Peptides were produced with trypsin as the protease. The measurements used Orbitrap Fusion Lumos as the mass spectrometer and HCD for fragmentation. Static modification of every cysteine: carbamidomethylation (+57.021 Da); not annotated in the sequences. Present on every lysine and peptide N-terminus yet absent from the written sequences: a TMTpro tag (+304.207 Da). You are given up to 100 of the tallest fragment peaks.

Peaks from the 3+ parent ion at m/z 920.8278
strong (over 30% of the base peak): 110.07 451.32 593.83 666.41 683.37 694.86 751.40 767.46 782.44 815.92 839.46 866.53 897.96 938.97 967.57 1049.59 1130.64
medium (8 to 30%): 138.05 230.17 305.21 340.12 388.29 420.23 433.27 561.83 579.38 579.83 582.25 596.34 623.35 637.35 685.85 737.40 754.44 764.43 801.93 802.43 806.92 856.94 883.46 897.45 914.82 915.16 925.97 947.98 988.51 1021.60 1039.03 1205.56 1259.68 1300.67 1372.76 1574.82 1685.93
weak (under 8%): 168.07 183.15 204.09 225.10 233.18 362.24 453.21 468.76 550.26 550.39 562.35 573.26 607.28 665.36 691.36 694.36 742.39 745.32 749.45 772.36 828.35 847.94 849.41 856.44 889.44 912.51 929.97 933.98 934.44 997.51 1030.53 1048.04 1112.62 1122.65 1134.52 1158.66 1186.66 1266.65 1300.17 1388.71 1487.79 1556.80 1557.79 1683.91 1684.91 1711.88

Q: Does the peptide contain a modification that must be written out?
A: No modifications to list.

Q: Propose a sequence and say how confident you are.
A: GAYSVGPLHSDLEYTVTSQK
Conf.: secure, 99%

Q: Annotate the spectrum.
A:
  767.46 y4
  694.86 b11^2
  815.92 b13^2
  1049.59 b8
  839.46 b6
  451.32 y1
  666.41 y3
  938.97 b15-H2O^2
  967.57 y6
  782.44 b5
  1130.64 y7
  751.40 b12^2
  866.53 y5
  683.37 b4
  110.07 Imm-H
  593.83 b9^2
  897.96 b14^2 13C
  897.45 b14^2
  579.38 y2
  637.35 b10^2
  1259.68 y8
  1021.60 a8
  596.34 b3
  915.16 parent-NH3^3
  947.98 b15^2
  1574.82 y11
  305.21 whole tag
  764.43 b5-H2O
  988.51 b16-H2O^2
  685.85 b11-H2O^2
  806.92 b13-H2O^2
  433.27 b2
  1039.03 b17-H2O^2
  856.94 y12^2 13C
  914.82 parent-H2O^3
  1372.76 y9
  754.44 a5
  340.12 internal HSD
  665.36 b4-H2O
  1487.79 y10
  1186.66 b9
  856.44 y12^2
  997.51 b16^2
  562.35 y2-NH3
  362.24 b1
  453.21 internal LHSD
  225.10 internal HS
  1048.04 b17^2
  749.45 y4-H2O
  1112.62 y7-H2O
  742.39 b12-H2O^2
  1388.71 b11
  1557.79 y11-NH3
  1711.88 y12
  1158.66 a9
  550.26 internal PLHSD
  1556.80 y11-H2O

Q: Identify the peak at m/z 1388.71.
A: m/z 1388.71: b11, the first 11 residues (GAYSVGPLHSD), charge 1+.